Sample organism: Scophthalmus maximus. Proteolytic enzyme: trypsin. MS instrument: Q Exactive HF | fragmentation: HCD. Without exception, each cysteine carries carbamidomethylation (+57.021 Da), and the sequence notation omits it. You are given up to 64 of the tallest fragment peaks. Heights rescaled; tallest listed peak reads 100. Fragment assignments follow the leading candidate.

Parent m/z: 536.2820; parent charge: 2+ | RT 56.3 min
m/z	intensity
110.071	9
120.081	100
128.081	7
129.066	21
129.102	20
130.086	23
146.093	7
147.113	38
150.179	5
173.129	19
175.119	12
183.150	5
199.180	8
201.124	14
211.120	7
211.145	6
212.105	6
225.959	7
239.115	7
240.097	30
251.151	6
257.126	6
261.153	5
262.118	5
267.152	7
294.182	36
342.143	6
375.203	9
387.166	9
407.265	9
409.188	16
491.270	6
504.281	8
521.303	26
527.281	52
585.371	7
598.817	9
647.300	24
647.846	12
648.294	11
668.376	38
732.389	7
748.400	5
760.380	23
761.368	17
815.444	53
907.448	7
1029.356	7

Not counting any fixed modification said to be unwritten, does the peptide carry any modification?
None.

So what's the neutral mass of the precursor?
Neutral mass = 2 × (m/z − 1.00728) = 1070.549 Da.

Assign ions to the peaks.
120.081 -> F immonium, 129.102 -> y1-H2O, 130.086 -> y1-NH3, 147.113 -> y1, 239.115 -> b2-H2O, 240.097 -> b2-NH3, 257.126 -> b2, 261.153 -> y4++, 262.118 -> internal FN, 294.182 -> y2, 375.203 -> internal FNL, 387.166 -> b3-NH3, 407.265 -> y3, 409.188 -> internal FFN, 504.281 -> y4-NH3, 521.303 -> y4, 527.281 -> p-H2O++, 647.300 -> b5-H2O, 668.376 -> y5, 760.380 -> b6-H2O, 761.368 -> b6-NH3, 815.444 -> y6, 907.448 -> b7-H2O

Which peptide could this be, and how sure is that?
1) QQFFNLFK - fairly high, 90%

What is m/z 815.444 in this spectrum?
m/z 815.444 is identified as y6, representing the last 6 residues (FFNLFK), charge 1+.

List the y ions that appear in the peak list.
y1, y2, y3, y4, y5 and y6.

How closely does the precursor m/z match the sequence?
That is an error of -5.1 ppm, since the calculated m/z is 536.2847.

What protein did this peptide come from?
aconitate hydratase (aco1, A0A8D3CG55), residues 35 to 42 (shared; other genes: 1).